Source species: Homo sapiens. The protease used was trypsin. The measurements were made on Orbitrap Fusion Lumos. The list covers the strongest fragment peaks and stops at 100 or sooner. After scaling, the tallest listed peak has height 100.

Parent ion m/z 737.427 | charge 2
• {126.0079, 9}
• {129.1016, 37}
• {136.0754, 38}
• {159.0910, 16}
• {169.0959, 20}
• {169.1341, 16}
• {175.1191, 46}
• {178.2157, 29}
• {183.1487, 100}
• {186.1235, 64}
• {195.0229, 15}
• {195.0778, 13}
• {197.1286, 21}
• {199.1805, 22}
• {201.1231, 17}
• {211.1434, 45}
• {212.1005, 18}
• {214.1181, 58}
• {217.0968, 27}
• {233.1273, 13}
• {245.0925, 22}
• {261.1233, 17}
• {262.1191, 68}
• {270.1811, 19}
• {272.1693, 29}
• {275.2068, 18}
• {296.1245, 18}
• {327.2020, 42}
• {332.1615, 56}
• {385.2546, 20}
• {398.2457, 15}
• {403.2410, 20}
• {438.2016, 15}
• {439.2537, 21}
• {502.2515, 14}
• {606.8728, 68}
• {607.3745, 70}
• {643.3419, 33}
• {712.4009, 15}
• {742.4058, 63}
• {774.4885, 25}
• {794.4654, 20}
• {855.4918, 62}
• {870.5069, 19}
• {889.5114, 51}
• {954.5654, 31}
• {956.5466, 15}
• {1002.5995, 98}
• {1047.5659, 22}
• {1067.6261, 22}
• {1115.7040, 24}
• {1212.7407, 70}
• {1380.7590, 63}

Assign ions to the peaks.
{"1002.5995": "y9+", "1212.7407": "y11+", "607.3745": "y11++ isotope", "262.1191": "b2+", "606.8728": "y11++", "889.5114": "y8+", "129.1016": "y1-H2O+", "774.4885": "y7+", "1115.7040": "y10+", "245.0925": "b2-NH3+", "439.2537": "internal PILD", "275.2068": "y2+"}

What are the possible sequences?
1) FNPILDMLAALKK (confidence 0.99)

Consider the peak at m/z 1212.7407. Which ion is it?
At m/z 1212.7407 the ion is y11+, which denotes the last 11 residues (PILDMLAALKK), charge 1+.

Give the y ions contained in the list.
y2, y7, y8, y9, y10 and y11.

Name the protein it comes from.
Phosphorylase b kinase regulatory subunit beta (PHKB, Q93100), residues 631 to 643.